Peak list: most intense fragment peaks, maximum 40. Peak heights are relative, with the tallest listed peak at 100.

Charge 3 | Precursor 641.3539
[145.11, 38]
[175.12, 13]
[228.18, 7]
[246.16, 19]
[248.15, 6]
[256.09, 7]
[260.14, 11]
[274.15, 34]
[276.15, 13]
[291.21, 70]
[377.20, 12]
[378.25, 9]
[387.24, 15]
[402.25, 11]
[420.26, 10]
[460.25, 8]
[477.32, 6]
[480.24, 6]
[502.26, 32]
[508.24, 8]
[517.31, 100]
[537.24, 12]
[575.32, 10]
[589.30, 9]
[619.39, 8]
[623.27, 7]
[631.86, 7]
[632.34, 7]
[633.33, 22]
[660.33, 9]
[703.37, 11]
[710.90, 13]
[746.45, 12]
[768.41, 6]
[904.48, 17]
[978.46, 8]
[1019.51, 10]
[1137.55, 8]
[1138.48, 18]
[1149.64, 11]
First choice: [+144.1021]-ELN[+0.9840]SAIGTSK[+144.1021]DPEK[+144.1021]
ID confidence: almost certain, 99%
Modified residues: an iTRAQ 4-plex tag on the N-terminus, deamidation on N3, an iTRAQ 4-plex tag on K10 and an iTRAQ 4-plex tag on K14
Monoisotopic mass: 1921.0370 Da
Precursor mass error: +1.5 ppm
Share of listed intensity explained: 64%
Bond coverage: 10 of 13
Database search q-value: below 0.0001
Taxon: Mus musculus
Neutral mass: 1921.040 Da
Residues whose order the peaks leave open: G7-K10
Annotated peaks:
m/z 291.21: y1
m/z 420.26: y2
m/z 517.31: y3
m/z 632.34: y4
m/z 1149.64: y8
m/z 575.32: y8^2+
m/z 631.86: y9^2+
m/z 710.90: y11^2+
m/z 768.41: y12^2+
m/z 274.15: b1
m/z 387.24: b2
m/z 502.26: b3
m/z 589.30: b4
m/z 660.33: b5
m/z 703.37: b11^2+
m/z 402.25: y2-18
m/z 246.16: a1
m/z 145.11: whole tag

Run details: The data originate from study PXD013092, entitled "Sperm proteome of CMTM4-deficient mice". Sample organism: Mus musculus. Cleavage enzyme: trypsin. Acquisition instrument: Q Exactive.